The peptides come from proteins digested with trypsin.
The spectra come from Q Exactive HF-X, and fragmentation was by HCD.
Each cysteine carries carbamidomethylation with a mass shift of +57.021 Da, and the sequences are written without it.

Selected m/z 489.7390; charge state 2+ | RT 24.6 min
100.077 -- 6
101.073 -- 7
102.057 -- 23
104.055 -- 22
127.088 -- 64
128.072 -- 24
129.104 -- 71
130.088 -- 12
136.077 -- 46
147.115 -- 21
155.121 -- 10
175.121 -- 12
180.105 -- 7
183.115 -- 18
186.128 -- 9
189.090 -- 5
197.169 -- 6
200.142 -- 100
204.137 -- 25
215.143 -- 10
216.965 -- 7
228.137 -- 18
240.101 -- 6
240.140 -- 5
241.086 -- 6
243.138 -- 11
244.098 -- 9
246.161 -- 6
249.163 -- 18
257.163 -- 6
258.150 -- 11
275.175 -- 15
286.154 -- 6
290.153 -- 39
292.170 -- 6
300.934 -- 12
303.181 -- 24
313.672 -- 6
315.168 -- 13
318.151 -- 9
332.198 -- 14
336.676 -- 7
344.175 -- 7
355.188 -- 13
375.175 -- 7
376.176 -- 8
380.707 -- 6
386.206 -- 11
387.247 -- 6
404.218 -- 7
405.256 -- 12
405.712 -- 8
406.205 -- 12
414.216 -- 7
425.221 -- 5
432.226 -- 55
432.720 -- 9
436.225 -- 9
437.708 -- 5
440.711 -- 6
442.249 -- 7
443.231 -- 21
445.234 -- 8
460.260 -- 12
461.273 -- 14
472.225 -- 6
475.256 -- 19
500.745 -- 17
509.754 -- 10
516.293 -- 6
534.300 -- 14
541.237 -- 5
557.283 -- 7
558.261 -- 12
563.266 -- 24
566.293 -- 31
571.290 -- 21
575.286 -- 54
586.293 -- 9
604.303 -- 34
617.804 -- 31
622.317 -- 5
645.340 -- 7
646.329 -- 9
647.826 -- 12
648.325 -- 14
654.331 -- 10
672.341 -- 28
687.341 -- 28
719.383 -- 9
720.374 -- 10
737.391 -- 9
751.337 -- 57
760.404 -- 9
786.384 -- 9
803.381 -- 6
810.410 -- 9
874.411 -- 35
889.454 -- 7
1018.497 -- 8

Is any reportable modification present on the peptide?
Yes, this peptide has oxidation on M3.

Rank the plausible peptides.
{"NLM(ox)EAEQK": "99%"}

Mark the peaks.
a2 200.142
y1-H2O 129.104
y6 751.337
y5 604.303
y6-CH4SO 687.341
immonium E 102.057
immonium M 104.055
y1 147.115
y4 475.256
b2 228.137
y2 275.175
y1-NH3 130.088
y2-NH3 258.150
y3-H2O 386.206
y5-H2O 586.293
y7++ 432.720
y6++ 376.176
immonium Q 101.073
y6-CH4SO++ 344.175
b3 375.175
y3 404.218
y2-H2O 257.163

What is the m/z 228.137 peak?
The annotation at m/z 228.137 is b2, which stands for the first 2 residues (NL), charge 1+.

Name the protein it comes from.
UPF0342 protein MX635_07290 (MX635_07290, A0AAW8R8U0, Carnobacterium divergens), residues 85 to 92 (other genes whose proteins hold it: 1).

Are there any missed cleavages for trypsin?
There are none.

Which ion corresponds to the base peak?
Ion: a2. m/z: 200.142. Corresponds to the first 2 residues (NL), charge 1+, minus CO.